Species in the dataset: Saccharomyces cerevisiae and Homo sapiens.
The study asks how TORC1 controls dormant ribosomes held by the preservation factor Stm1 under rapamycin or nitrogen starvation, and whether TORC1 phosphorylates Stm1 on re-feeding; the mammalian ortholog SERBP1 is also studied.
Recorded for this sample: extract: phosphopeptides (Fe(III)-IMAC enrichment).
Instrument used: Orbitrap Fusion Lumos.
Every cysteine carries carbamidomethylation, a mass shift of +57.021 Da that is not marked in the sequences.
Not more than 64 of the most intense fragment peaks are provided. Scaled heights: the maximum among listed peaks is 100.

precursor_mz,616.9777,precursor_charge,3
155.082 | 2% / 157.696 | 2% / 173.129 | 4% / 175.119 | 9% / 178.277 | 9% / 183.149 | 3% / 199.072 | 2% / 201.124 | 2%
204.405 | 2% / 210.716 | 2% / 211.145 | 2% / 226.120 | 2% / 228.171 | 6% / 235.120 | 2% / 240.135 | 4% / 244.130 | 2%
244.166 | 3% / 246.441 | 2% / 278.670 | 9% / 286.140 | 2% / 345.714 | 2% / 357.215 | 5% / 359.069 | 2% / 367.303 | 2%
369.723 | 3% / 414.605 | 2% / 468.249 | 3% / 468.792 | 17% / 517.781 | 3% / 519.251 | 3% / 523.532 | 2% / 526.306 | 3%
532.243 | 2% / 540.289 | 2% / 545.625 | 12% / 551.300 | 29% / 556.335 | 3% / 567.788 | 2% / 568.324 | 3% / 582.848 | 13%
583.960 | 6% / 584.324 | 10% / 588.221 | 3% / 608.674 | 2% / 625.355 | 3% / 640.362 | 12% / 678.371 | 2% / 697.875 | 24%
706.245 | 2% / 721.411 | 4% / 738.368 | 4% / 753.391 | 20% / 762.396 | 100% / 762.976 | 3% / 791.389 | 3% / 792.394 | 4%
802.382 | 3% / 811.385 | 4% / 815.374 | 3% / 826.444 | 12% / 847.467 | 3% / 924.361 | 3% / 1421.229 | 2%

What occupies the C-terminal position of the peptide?
R, that is, arginine.

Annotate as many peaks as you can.
175.119 is y1 +R, 556.335 is y4 +PQR, 278.670 is y4^2, 468.249 is y7^2 +VLS(ph), 517.781 is y8^2 +V, 811.385 is y13^2, 583.960 is y14^3 +K, 228.171 is b2 +VK, 357.215 is b3 +E, 815.374 is b7, 625.355 is y5-H3PO4, 369.723 is y6-H3PO4^2, 468.792 is y8-H3PO4^2, 526.306 is y9-H3PO4^2, 582.848 is y10-H3PO4^2, 640.362 is y11-H3PO4^2, 697.875 is y12-H3PO4^2, 762.396 is y13-H3PO4^2, 802.382 is y13-H2O^2, 826.444 is y14-H3PO4^2, 211.145 is b2-NH3, 584.324 is prec-H3PO4^3, 226.120 is internal PQ

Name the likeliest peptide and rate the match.
VKEDDLDVVLS(ph)PQRR (high)